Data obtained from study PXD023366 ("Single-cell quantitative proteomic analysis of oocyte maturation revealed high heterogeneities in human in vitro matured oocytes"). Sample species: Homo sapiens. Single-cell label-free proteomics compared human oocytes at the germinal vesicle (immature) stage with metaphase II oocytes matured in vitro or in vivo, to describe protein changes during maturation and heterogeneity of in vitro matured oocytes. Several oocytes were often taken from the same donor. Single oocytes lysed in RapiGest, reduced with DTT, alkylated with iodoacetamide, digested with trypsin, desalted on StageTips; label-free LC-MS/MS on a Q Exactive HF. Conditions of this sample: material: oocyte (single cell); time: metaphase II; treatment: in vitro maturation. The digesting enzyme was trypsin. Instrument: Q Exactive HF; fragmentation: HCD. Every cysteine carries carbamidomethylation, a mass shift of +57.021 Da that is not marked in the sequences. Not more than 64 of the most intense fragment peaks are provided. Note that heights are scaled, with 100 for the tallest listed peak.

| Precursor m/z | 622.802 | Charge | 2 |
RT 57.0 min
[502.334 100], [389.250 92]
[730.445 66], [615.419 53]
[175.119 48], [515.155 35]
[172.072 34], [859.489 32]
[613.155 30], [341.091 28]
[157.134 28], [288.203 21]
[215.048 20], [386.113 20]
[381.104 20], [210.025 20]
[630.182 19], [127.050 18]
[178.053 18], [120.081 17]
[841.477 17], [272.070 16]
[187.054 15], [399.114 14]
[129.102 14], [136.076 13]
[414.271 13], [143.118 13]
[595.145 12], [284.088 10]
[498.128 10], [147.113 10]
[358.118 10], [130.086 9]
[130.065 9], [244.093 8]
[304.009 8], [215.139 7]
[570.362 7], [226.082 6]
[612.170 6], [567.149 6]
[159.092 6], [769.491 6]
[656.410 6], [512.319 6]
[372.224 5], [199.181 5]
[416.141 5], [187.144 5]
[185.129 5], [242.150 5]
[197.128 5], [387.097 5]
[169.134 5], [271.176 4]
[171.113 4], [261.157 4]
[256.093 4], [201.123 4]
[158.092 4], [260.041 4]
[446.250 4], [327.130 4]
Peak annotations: -
Leading candidate: unidentified